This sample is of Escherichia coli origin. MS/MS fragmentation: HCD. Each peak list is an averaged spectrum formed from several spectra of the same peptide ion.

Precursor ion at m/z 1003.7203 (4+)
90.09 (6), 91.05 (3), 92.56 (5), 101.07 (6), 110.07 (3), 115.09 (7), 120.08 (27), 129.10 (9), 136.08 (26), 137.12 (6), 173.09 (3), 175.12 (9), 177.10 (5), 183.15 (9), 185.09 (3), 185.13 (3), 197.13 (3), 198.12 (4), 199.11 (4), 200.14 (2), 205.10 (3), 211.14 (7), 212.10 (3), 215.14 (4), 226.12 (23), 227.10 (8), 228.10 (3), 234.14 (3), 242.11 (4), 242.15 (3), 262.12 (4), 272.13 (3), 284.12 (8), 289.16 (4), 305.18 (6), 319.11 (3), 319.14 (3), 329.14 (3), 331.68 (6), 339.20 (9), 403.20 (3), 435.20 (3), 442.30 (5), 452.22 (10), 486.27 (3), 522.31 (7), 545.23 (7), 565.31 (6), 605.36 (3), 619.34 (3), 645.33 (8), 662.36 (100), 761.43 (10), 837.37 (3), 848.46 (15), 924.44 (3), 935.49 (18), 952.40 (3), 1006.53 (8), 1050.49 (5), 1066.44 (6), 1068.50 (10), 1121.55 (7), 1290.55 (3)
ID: Q[Gln->pyro-Glu]AKTLVYCSEGSPEGFN[Deamidated]PQLFTSGTTYDASSVPLYNR
Confidence: 0.90
Formula: C178H263N43O61S
Calculated mass: 4010.8520 Da
Bond coverage: 10 of 36
Order not shown by the fragments: Q1-Y27
Ions assigned: 662.36 = y5+ | 120.08 = F immonium | 136.08 = Y immonium | 226.12 = int(PQ) | 935.49 = y8+ | 848.46 = y7+ | 761.43 = y6+ | 452.22 = y3+ | 339.20 = int(PQL) | 175.12 = y1+ | 183.15 = int(PL-CO) | 1006.53 = y9+ | 227.10 = int(PE) | 284.12 = int(PEG) | 645.33 = y5-NH3+ | 1121.55 = y10+ | 211.14 = int(PL) | 331.68 = y5++ | 565.31 = y4+ | 101.07 = Q immonium | 442.30 = int(KTLV) | 177.10 = int(GF-CO) | 199.11 = int(PE-CO) | 215.14 = int(TL) | 289.16 = y2+ | 242.11 = int(GSP) | 198.12 = int(PQ-CO) | 272.13 = y2-NH3+ | 242.15 = int(QL) | 197.13 = int(VP) | 486.27 = int(PQLF) | 205.10 = int(GF) | 435.20 = y3-NH3+ | 185.09 = int(SP) | 200.14 = int(AK)